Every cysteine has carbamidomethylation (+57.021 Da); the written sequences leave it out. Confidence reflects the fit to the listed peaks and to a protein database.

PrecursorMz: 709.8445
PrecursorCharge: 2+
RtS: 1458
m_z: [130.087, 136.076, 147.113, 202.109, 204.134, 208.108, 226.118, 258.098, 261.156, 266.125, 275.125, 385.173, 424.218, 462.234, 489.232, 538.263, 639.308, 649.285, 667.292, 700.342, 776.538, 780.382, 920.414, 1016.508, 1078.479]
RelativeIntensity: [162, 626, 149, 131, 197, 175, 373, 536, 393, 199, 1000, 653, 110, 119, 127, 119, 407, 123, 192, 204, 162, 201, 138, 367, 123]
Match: HHQTYITNYNK
Confidence in the match: confident, 99%
Could also be: none found
Calculated mass: 1417.6739 Da
Mass error: +0.4 ppm
Explained intensity: 69%
Backbone bonds with an ion: 8 of 10
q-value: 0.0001
Taxon: Cajanus cajan
Observed mass: 1417.674 Da
Order not shown by the fragments: T4-Y5
Identified fragments:
147.113 → y1
261.156 → y2
424.218 → y3
538.263 → y4
639.308 → y5
1016.508 → y8
275.125 → b2
667.292 → b5
780.382 → b6
130.087 → y1-NH3
385.173 → b3-H2O
649.285 → b5-H2O
489.232 → b8-H2O^2+
266.125 → internal HQ
136.076 → immonium Y

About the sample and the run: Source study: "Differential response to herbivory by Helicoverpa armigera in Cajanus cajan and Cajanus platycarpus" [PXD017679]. Sample source (organism): Cajanus cajan. Recorded for this sample: material: leaf. Enzyme used for proteolysis: trypsin. MS instrument: Q Exactive HF.